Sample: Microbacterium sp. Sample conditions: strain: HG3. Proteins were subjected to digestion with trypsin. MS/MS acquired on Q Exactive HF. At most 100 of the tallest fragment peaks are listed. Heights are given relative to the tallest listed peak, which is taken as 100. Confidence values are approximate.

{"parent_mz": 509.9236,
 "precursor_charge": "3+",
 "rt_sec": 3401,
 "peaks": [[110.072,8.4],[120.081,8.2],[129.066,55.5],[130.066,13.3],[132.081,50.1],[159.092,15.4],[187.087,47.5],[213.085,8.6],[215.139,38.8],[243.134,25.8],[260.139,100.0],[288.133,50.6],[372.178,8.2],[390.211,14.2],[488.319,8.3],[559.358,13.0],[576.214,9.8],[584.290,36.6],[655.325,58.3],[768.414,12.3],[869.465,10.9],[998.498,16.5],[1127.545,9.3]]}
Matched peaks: a2 = 260.14; y6 = 655.33; internal-AG = 129.07; b2 = 288.13; internal-TL = 215.14; y5 = 584.29; internal-LE = 243.13; y9 = 998.50; immonium W = 159.09; y3 = 390.21; y7 = 768.41; y8 = 869.47; y10 = 1127.55; immonium H = 110.07; internal-LEE = 372.18
Best candidate: TWLEETLAGHTNR
ID confidence: 99%
Alternative assignments: n/a
Molecular formula: C66H102N20O22
Error: +0.8 ppm
Intensity explained: 74%
Bond coverage: 8 of 12
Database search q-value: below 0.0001
Neutral mass: 1526.749 Da
Stretches of unproven order: T1-W2, G9-H10, T11-R13